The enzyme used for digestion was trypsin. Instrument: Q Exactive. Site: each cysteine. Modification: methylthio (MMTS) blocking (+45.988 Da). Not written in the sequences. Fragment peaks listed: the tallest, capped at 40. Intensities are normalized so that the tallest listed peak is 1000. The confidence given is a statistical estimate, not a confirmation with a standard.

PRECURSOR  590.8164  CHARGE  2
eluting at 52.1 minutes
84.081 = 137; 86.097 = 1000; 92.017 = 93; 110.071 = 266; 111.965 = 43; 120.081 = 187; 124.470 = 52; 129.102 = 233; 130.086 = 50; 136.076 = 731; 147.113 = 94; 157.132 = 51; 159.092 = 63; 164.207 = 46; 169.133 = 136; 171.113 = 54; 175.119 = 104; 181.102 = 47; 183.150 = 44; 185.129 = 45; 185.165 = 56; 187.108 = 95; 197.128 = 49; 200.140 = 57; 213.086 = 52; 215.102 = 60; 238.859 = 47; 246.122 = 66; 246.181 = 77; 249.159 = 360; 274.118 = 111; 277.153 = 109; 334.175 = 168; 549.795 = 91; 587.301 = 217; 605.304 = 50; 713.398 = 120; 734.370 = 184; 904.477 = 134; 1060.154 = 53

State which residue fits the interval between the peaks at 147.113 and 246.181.
That is a gap of 99.068, so it matches valine (V) (residue mass 99.068).

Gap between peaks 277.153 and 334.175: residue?
Gap: 57.022 | Match: glycine (G) | Residue mass: 57.021

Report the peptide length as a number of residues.
It has 10 residues.

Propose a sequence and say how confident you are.
1. LYGIFPDEVK (prob. 99%)

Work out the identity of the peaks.
147.113 y(1) | 246.181 y(2) | 587.301 y(5) | 734.370 y(6) | 904.477 y(8) | 277.153 b(2) | 334.175 b(3) | 129.102 y(1)-H2O | 130.086 y(1)-NH3 | 249.159 a(2) | 171.113 int(GI) | 213.086 int(PD) | 84.081 imm(K-NH3) | 86.097 imm(L/I) | 120.081 imm(F) | 136.076 imm(Y)